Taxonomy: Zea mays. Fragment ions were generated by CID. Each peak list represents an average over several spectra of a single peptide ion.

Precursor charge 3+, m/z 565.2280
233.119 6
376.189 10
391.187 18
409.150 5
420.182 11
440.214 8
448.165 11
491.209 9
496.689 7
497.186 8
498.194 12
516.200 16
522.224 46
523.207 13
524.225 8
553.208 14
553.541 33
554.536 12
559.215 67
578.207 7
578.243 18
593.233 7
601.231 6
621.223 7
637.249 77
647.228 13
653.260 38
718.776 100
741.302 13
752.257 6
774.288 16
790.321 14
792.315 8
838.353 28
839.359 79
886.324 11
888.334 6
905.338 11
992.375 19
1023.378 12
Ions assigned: 391.187: y3, 496.689: y8++, 497.186: y8++ isotope, 522.224: y4, 559.215: prec-H2O+++, 578.207: b10-NH3++, 637.249: y11++, 653.260: y5, 718.776: y12++, 774.288: y13-NH3++, 790.321: y6, 886.324: b8-H2O, 905.338: y7, 992.375: y8, 1023.378: b9-H2O
Proposed peptides:
* EQYGSHSDHMMESR (prob. 0.99)
Modified residues: none
Share of listed intensity explained: 56%